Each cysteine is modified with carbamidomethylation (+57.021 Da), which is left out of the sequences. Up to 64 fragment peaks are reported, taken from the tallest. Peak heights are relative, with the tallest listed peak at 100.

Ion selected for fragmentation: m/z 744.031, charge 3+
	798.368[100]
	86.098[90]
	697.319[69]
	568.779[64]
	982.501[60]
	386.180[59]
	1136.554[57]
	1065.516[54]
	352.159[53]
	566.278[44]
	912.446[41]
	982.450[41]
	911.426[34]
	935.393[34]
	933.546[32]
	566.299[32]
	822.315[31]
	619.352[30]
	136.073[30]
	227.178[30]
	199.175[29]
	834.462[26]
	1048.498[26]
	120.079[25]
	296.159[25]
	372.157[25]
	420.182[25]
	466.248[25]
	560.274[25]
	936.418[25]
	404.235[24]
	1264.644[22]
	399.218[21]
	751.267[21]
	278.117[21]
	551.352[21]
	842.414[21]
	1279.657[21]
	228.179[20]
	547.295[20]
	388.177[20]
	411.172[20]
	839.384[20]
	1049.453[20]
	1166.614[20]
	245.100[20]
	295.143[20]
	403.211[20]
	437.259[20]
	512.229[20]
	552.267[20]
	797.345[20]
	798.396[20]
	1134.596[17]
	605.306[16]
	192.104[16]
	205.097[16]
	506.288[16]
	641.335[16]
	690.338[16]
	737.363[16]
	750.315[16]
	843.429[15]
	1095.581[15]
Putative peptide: (pyro)-QNEQM(ox)HALLAIALTMYPMR (90%)
Molecular formula: C97H156N26O28S3
Intensity explained: 22%
Backbone bonds with an ion: 7 of 18
Organism: Homo sapiens
Precursor neutral mass: 2229.071 Da
Order not fixed by the main ion series: Q1-L9, A12-L13, P17-R19
Fragment ions: 86.098 immonium L/I; 403.211 y3; 566.278 y4; 697.319 y5; 798.368 y6; 982.501 y8; 1095.581 y9; 1166.614 y10

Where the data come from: Organism of origin: Homo sapiens. Tryptic peptides from 4 µg cell lysate, injected onto 2 m monolithic silica C18 capillary column (100 µm i.d.), 8 h gradient at 500 nL/min, TripleTOF 5600. The sample: material: induced pluripotent stem cells; strain: 32R1-P32. The peptides come from proteins digested with trypsin. Run on TripleTOF 5600.